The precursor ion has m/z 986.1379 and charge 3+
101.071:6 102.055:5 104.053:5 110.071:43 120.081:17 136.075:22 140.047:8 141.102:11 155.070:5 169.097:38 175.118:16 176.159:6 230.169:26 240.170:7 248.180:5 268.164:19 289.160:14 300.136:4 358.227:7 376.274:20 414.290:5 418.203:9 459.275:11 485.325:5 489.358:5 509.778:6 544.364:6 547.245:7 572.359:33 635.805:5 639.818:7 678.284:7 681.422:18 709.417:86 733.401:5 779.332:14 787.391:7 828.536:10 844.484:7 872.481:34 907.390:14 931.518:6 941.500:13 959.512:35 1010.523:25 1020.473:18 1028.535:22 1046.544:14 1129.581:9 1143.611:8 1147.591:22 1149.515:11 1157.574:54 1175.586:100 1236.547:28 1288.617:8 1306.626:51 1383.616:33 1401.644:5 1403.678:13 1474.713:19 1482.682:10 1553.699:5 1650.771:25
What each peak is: y1 (175.12) | y2 (289.16) | y3 (418.20) | y4 (547.25) | y5 (678.28) | y6 (779.33) | y7 (907.39) | y8 (1020.47) | y9 (1149.52) | y10 (1236.55) | y11 (1383.62) | y12 (1482.68) | y14 (1650.77) | b1 (358.23) | b2 (459.28) | b3 (572.36) | b4 (709.42) | b5 (872.48) | b6 (959.51) | b7 (1046.54) | b8 (1175.59) | b9 (1306.63) | b10 (1403.68) | b11 (1474.71) | b12^2 (787.39) | b6-H2O (941.50) | b7-H2O (1028.54) | b8-H2O (1157.57) | b9-H2O (1288.62) | a3 (544.36) | a4 (681.42) | a5 (844.48) | a6 (931.52) | a8 (1147.59) | int. PA-CO (141.10) | int. PA (169.10) | int. PAV (268.16) | int. MPA (300.14) | imm. Q (101.07) | imm. E (102.06) | imm. M (104.05) | imm. H (110.07) | imm. F (120.08) | imm. Y (136.08) | intact tag (230.17)
Proposed peptide: (+229.16)-QTLHYSSEMPAVFSELQTMEENR
How sure: confident
Formula: C124[13C]4H199N32[15N]O43S2
Theoretical neutral mass: 2955.3945 Da
Precursor mass error: -0.9 ppm
Explained intensity: 87%
Bonds covered: 22 of 22
Protein: Uncharacterized protein (NEMVEDRAFT_v1g160673, A7RMS6)
Species: Nematostella vectensis
Neutral mass: 2955.392 Da

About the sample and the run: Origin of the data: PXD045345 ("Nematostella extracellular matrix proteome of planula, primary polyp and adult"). Organism(s): Nematostella vectensis. Experimental condition: material: decellularized mesoglea (extracellular matrix). Digestion protease: trypsin. Data acquired on Q Exactive.